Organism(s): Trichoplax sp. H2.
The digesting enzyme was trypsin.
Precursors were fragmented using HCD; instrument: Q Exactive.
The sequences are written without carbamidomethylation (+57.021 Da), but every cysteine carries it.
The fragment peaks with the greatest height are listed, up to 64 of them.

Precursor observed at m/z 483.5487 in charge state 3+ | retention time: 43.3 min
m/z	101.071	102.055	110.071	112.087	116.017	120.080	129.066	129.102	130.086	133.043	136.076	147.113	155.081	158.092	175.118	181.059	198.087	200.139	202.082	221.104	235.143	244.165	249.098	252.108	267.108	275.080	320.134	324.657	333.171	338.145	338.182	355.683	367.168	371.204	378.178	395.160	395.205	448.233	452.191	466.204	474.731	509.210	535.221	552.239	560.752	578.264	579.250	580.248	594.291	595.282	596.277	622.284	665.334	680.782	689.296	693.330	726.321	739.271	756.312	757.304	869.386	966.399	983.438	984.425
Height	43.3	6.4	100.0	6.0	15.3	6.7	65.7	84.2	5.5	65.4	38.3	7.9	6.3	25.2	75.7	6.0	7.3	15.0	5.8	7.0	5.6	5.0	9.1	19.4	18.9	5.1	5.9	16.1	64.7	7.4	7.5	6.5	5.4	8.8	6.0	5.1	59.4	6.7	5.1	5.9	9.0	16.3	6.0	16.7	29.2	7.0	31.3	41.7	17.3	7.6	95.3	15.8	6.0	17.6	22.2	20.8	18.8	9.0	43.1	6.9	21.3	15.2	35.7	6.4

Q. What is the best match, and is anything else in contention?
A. AGAEHNICNSGYR
Confidence: high, 99%
Alternative assignments: none close

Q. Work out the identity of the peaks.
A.
101.07 a2
102.06 E immonium
110.07 H immonium
112.09 R-NH3 immonium
129.07 b2
133.04 C(cam) immonium
136.08 Y immonium
158.09 y1-NH3
175.12 y1
202.08 int NS
249.10 int EH-H2O
252.11 int HN
267.11 int EH
275.08 int CN
320.13 int AEH-H2O
338.15 int AEH
338.18 y2
378.18 y3-NH3
395.21 y3
452.19 int AEHN
466.20 b5
552.24 y9-NH3 2+
560.75 y9 2+
578.26 y5-H2O
579.25 y5-NH3
580.25 b6
596.28 y5
665.33 a7
680.78 y12-NH3 2+
689.30 y12 2+
693.33 b7
739.27 y6-NH3
756.31 y6
869.39 y7
966.40 y8-NH3
983.44 y8

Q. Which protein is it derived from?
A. Sarcosine dehydrogenase, mitochondrial (TRIADDRAFT_53512, B3RPF1, Trichoplax adhaerens), residues 818 to 830.

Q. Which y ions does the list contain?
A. y1, y2, y3, y5, y6, y7, y8, y9 and y12.